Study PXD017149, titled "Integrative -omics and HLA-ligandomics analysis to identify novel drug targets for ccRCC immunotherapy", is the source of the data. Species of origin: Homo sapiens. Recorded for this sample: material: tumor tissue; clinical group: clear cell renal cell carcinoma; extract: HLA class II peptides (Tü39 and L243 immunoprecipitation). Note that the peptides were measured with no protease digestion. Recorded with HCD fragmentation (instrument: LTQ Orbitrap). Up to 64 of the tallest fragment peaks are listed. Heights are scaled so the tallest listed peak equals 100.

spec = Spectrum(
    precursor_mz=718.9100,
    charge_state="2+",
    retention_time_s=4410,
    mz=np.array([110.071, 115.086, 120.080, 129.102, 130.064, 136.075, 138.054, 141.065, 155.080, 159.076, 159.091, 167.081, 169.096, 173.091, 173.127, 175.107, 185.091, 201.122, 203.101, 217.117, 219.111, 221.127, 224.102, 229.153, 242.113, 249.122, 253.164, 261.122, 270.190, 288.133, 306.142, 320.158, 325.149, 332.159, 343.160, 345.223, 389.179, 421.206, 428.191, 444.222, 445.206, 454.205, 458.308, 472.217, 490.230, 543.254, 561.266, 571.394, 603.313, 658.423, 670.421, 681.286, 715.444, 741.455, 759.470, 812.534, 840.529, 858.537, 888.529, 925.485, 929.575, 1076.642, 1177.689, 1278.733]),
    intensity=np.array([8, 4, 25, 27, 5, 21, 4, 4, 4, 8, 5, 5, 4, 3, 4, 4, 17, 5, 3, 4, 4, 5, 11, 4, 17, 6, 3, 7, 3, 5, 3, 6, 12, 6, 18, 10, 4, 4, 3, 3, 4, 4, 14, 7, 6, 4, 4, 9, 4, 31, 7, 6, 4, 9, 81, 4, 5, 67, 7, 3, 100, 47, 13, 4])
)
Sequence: GTTTFAVTSILRVA (prob. 99%)
Mods: none | Chemical formula: C64H109N17O20 | Monoisotopic mass: 1435.8035 Da | Precursor mass error: +1.4 ppm | Share of listed intensity explained: 72% | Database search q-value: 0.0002 | Species: Homo sapiens | Precursor neutral mass: 1435.805 Da | Stretches of unproven order: G1-T2, R12-A14
Peak labels:
Imm-F	120.080
b2-H2O+	141.065
b2+	159.076
int. VT-CO	173.127
int. TT-CO	175.107
int. TT-H2O	185.091
int. VT	201.122
int. TT	203.101
int. FA	219.111
int. TF-CO	221.127
b3-H2O+	242.113
int. TF	249.122
int. LR	270.190
int. TFA	320.158
b4-H2O+	343.160
y3+	345.223
int. TTFA	421.206
y4+	458.308
b5-H2O+	490.230
b6-H2O+	561.266
y5+	571.394
y6+	658.423
y7-H2O+	741.455
y7+	759.470
y8-H2O+	840.529
y8+	858.537
y9+	929.575
y10+	1076.642
y11+	1177.689
y12+	1278.733